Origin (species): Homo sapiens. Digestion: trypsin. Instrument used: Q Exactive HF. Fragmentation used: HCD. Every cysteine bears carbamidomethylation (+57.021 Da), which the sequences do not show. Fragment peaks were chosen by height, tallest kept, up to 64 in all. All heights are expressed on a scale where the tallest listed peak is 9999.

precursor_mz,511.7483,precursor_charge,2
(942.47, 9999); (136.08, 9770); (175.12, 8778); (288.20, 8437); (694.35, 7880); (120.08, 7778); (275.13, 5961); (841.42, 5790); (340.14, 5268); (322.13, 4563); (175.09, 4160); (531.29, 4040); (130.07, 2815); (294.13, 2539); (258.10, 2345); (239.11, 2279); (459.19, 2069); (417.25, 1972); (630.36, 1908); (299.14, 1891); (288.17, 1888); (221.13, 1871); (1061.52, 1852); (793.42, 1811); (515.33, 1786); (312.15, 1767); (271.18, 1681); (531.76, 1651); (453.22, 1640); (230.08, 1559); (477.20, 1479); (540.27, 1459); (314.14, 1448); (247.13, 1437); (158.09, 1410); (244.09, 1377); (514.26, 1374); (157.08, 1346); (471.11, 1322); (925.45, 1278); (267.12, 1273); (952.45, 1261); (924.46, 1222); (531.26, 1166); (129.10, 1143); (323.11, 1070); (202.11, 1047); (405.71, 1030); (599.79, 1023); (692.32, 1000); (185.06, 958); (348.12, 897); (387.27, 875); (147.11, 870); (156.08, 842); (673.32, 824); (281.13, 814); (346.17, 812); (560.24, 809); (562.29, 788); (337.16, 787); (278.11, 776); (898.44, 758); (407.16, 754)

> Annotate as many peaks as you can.
175.12 y1 +R | 387.27 y3 +LV | 515.33 y4 +Q | 630.36 y5 +D | 793.42 y6 +Y | 230.08 b2 +DN | 158.09 y1-NH3 | 136.08 imm(Y)

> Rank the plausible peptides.
  DNYDQLVR, 98%

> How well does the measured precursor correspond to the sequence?
The deviation from the calculated m/z of 511.7487 is -0.8 ppm.